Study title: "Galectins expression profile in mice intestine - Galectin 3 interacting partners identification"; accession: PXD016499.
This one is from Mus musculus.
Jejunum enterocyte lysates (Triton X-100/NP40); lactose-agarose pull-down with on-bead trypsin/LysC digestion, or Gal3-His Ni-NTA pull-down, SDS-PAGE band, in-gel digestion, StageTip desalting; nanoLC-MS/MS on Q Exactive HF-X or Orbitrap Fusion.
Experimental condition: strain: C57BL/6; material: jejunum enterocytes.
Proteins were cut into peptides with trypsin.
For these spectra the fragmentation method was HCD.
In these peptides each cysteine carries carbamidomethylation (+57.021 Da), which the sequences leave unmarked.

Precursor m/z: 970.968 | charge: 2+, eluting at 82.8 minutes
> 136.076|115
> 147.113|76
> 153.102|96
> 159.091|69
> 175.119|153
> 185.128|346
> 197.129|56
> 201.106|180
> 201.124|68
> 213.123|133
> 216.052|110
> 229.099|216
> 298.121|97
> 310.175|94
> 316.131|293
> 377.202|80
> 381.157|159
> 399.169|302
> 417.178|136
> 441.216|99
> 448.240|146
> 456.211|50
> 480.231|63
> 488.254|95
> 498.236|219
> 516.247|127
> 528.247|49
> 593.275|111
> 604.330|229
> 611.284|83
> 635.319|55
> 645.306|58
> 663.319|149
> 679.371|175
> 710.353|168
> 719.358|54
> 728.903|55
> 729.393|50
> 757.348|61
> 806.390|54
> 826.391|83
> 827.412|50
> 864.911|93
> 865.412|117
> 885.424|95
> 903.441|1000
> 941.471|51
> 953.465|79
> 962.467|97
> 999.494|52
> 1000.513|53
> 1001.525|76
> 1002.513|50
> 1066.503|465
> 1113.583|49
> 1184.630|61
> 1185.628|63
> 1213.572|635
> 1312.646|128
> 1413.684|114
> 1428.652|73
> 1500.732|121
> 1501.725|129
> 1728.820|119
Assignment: [+26.0157]-SVPMSTVFYPSDGVATEK
Est. probability: 0.85
Modifications: an acetaldehyde adduct on the N-terminus | Intensity explained: 70% | Backbone bonds with an ion: 14 of 17 | Neutral mass: 1939.921 Da
Matched peaks:
imm. Y 136.076
y1 147.113
a2 185.128
int(VP) 197.129
int(PM-28) 201.106
int(TV) 201.124
b2 213.123
int(PM) 229.099
int(PMS-18) 298.121
b3 310.175
int(PMS) 316.131
y3 377.202
int(PMST) 417.178
b4 441.216
y4 448.240
int(PSDGV) 456.211
int(PMSTV) 516.247
b5 528.247
y6 604.330
b6-18 611.284
int(PMSTVF) 663.319
b7-18 710.353
y7 719.358
y8 806.390
y16(2+) 864.911
y16(2+) isotope 865.412
y9-18 885.424
y9 903.441
y10 1066.503
y11 1213.572
y12 1312.646
y13 1413.684
y14 1500.732
y14 isotope 1501.725
y16 1728.820